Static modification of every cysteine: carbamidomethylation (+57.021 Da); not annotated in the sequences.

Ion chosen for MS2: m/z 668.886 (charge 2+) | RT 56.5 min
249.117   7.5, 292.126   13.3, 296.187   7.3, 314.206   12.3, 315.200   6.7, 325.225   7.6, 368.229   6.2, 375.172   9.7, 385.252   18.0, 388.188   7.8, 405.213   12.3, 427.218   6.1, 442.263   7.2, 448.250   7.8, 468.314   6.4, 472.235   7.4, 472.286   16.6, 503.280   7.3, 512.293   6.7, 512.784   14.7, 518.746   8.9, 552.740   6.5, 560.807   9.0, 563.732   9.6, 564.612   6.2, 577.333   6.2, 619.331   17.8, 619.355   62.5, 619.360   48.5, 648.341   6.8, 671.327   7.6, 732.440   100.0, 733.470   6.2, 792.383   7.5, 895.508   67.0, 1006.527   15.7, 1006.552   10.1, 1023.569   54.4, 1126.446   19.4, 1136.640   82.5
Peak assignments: y3 +PLR = 385.252, y4 +S = 472.286, y5 +F = 619.355, y6 +L = 732.440, y7 +Y = 895.508, y7++ = 448.250, y8 +Q = 1023.569, y8++ = 512.293, y9 +L = 1136.640, b3 +TVL = 314.206, b4 +Q = 442.263, y3-NH3 = 368.229, y8-NH3 = 1006.527, y8-H2O++ = 503.280, internal-QY = 292.126, internal-LQY = 405.213
Possible sequences:
1. TVLQYLFSPLR | 99%
PTMs: none; Intensity explained: 66%; Bond coverage: 7 of 10; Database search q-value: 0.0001; Taxon: Caulobacter vibrioides; Residues whose order the peaks leave open: T1-V2, P9-R11

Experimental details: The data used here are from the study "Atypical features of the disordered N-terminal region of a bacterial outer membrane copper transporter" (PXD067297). Biological source: Caulobacter vibrioides NA1000. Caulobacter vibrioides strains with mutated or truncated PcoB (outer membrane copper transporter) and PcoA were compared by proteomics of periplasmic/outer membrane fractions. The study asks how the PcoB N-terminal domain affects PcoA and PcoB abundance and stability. enzyme=trypsin. Run on timsTOF Pro.